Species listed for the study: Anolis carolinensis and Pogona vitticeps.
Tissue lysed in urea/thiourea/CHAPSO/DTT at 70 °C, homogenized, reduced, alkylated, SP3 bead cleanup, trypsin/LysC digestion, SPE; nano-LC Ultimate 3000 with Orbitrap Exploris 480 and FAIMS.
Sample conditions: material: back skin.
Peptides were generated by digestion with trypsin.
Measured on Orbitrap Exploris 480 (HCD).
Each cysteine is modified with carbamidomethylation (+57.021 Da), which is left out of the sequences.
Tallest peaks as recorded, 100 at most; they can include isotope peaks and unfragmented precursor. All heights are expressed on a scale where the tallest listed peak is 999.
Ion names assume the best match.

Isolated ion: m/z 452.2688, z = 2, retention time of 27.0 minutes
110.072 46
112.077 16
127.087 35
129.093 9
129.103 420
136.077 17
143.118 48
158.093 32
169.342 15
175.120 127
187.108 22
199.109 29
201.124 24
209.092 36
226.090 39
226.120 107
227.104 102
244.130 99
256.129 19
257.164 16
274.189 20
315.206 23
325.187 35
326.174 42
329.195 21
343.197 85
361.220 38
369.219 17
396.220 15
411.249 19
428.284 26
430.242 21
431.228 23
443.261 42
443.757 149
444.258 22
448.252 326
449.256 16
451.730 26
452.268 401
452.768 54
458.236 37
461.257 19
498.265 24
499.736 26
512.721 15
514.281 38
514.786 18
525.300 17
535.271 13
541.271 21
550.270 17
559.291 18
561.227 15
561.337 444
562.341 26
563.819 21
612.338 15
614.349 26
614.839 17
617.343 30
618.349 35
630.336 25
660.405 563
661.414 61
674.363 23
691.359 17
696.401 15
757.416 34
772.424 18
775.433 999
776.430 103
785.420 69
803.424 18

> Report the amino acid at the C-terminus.
R (arginine).

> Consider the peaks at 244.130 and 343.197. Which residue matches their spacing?
They sit 99.067 apart, and that matches valine (V) (residue mass 99.068).

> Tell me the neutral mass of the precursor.
That works out to 902.523 Da: (m/z − 1.00728) × 2.

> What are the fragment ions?
175.120 [y1], 274.189 [y2], 361.220 [y3], 448.252 [y4], 561.337 [y5], 660.405 [y6], 775.433 [y7], 244.130 [b2], 343.197 [b3], 158.093 [y1-17], 257.164 [y2-17], 430.242 [y4-18], 431.228 [y4-17], 757.416 [y7-18], 226.120 [b2-18], 227.104 [b2-17], 325.187 [b3-18], 326.174 [b3-17], 525.300 [b5-18], 612.338 [b6-18], 315.206 [a3], 443.261 [precursor-18^2], 443.757 [precursor-17^2], 452.268 [precursor^2], 187.108 [int. SV], 201.124 [int. LS], 444.258 [precursor-17^2 M+1], 449.256 [y4 M+1], 452.768 [precursor^2 M+1], 562.341 [y5 M+1], 661.414 [y6 M+1], 776.430 [y7 M+1]

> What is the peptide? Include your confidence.
KDVLSSVR 0.99

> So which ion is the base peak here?
mz=775.433; ion=y7; description=the last 7 residues (DVLSSVR), charge 1+

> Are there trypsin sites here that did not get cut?
1, C-terminal to K1.

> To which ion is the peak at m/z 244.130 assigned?
The peak at m/z 244.130 is assigned to b2, which represents the first 2 residues (KD), charge 1+.